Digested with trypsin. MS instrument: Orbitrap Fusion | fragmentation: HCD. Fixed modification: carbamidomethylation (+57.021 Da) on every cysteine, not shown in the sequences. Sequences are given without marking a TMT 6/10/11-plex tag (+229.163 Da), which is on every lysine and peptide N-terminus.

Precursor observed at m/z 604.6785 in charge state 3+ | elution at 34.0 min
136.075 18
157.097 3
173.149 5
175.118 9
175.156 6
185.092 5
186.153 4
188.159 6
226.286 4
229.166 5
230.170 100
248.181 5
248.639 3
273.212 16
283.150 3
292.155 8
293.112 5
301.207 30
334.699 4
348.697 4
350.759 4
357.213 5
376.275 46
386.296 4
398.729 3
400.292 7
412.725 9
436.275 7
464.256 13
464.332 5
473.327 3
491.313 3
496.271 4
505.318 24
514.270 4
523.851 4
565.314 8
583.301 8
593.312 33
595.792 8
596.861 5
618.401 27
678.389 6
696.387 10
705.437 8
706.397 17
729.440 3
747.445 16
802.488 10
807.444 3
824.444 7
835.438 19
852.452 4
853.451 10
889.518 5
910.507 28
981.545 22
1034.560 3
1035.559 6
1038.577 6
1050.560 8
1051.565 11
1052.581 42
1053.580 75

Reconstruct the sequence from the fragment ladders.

In neutral form, the 3+ precursor at m/z 604.6785 has a mass of 1811.014 Da.

In the y series, reading runs from the C-terminus and begins at water plus a proton (19.018):
y1 376.275: +357.257 = K(+229.16)
y2 505.318: +129.043 = E
y3 618.401: +113.083 = L/I
y4 705.437: +87.036 = S
y5 802.488: +97.051 = P
y6 889.518: +87.030 = S
From: last y ion; to: whole peptide (MH+); difference: 922.50 = a stretch that the mass alone does not identify

Beginning at a proton (1.007), read the b ions from the N-terminus:
b2 496.271: +495.264 = a mass that would fit E + H, after taking off the terminal +229.16
b3 583.301: +87.030 = S
b4 696.387: +113.086 = L/I
b5 824.444: +128.057 = Q

Between the cleavages of b 824.444 and y 889.518, by the precursor mass: 99.07 = V

That gives <gap 495.264>SLQVSPSLEK; these steps do not settle the rest. Read L as L or I.

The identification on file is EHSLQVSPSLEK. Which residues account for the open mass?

495.264: [TMT6plex]-EH, 495.264 by calculation
Calculated mass 1811.019 Da; observed 1811.014 Da.

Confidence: 0.99
Peak annotations:
376.275: y(1)
505.318: y(2)
618.401: y(3)
705.437: y(4)
802.488: y(5)
889.518: y(6)
496.271: b(2)
248.639: b(2) 2+
583.301: b(3)
292.155: b(3) 2+
696.387: b(4)
348.697: b(4) 2+
824.444: b(5)
412.725: b(5) 2+
283.150: b(3)-H2O 2+
230.170: tag ion